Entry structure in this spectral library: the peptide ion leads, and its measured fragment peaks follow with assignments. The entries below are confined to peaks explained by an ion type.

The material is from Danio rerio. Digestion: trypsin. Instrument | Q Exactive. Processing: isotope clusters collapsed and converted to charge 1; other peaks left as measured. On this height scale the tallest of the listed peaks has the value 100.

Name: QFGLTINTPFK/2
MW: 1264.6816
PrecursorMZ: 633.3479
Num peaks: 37
101.071 20 a1+
120.081 79 imm F
129.102 38 y1-H2O+
130.086 32 y1-NH3+
143.118 24 int(GL-CO)
147.113 49 y1+
171.113 12 int(GL)
187.144 23 int(LT-CO)
197.128 11 int(LT-H2O)
200.139 7 int(IN-CO)
215.139 24 int(LT)
216.098 11 int(NT)
217.133 16 int(PF-CO)
228.135 7 int(IN)
245.129 20 int(PF)
248.139 52 a2+
258.124 22 b2-H2O+
259.107 24 b2-NH3+
272.161 11 int(GLT)
276.134 11 b2+
294.180 16 y2+
315.144 7 b3-H2O+
329.181 7 int(TIN)
333.155 13 b3+
391.234 89 y3+
428.225 20 b4-H2O+
492.280 24 y4+
529.273 6 b5-H2O+
530.258 17 b5-NH3+
588.311 11 y5-H2O+
606.324 43 y5+
719.406 44 y6+
756.399 8 b7-H2O+
820.454 100 y7+
933.533 8 y8+
972.514 7 b9+
990.560 67 y9+
Confidence: 0.99

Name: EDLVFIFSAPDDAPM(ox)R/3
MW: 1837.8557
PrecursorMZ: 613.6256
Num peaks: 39
102.055 5 a1+
120.081 72 imm F
141.102 9 int(AP-CO)
159.076 8 int(SA)
169.097 13 int(AP)
175.118 6 y1+
185.092 7 int(PD-CO)
185.165 4 int(LV-CO)
187.071 4 int(DA)
213.086 7 int(PD)
213.160 4 int(LV)
229.118 5 int(DL)
233.165 19 int(FI-CO)
245.077 12 b2+
247.144 5 int(VF)
261.159 13 int(FI)
328.113 7 int(PDD)
328.185 5 int(DLV)
340.150 5 b3-H2O+
355.208 6 y3-CH4SO+
358.160 12 b3+
360.228 4 int(LVF)
419.206 10 y3+
426.246 18 y4-CH4SO+
439.219 18 b4-H2O+
457.229 9 b4+
490.244 17 y4+
541.272 14 y5-CH4SO+
576.302 4 a5+
586.288 10 b5-H2O+
604.298 10 b5+
605.271 18 y5+
656.297 14 y6-CH4SO+
717.376 7 b6+
720.294 13 y6+
753.352 70 y7-CH4SO+
817.351 100 y7+
911.417 9 y9-CH4SO+
975.410 4 y9+
Confidence: 0.99

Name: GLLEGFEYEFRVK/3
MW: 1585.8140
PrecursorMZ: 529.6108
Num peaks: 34
102.055 15 imm E
120.081 74 imm F
129.102 11 y1-H2O+
130.086 9 y1-NH3+
136.076 17 imm Y
143.118 100 a2+
147.113 15 y1+
171.113 26 b2+
177.102 23 int(GF-CO)
187.071 8 int(EG)
205.097 14 int(GF)
215.139 28 int(LE-CO)
243.134 17 int(LE)
246.180 2 y2+
277.118 7 int(FE)
284.197 5 b3+
293.114 6 int(EY)
300.156 6 int(LEG)
334.139 8 int(EGF)
402.283 6 y3+
440.182 4 int(FEY)
463.181 4 int(EGFE)
485.750 3 y7++
549.350 17 y4+
678.393 24 y5+
708.855 8 y11++
709.363 8 y11++ 13C
841.457 43 y6+
952.490 4 y7-H2O+
953.472 3 y7-NH3+
970.502 17 y7+
1174.592 41 y9+
1285.615 20 y10-H2O+
1303.637 26 y10+
Confidence: 0.99

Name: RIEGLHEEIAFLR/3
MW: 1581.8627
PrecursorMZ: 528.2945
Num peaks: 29
102.055 5 imm E
110.072 97 imm H
112.087 3 imm R-NH3
120.081 23 imm F
158.093 3 y1-NH3+
175.119 18 y1+
259.091 3 int(EE)
271.177 4 y2-NH3+
288.202 3 y2+
435.270 10 y3+
456.253 9 b4+
506.309 31 y4+
541.345 25 a5+
569.339 61 b5+
619.392 27 y5+
678.407 19 a6+
706.398 50 b6+
748.436 37 y6+
807.449 11 a7+
835.442 34 b7+
859.471 3 y7-H2O+
877.476 39 y7+
936.486 7 a8+
964.486 60 b8+
1014.534 16 y8+
1077.567 5 b9+
1110.582 5 y9-NH3+
1148.605 10 b10+
1582.869 100 parent+
Confidence: 0.99

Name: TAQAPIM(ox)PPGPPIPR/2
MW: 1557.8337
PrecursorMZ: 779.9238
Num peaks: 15
101.071 43 imm Q
145.097 9 a2+
155.081 5 b2-H2O+
173.092 16 b2+
272.171 8 y2+
301.150 33 b3+
358.179 30 int(PIM(ox))
372.187 14 b4+
489.265 6 y9++
562.334 4 y5-NH3+
579.361 7 y5+
830.487 100 y8+
1123.659 59 y11-CH4SO+
1187.657 81 y11+
1258.690 6 y12+
Confidence: 0.99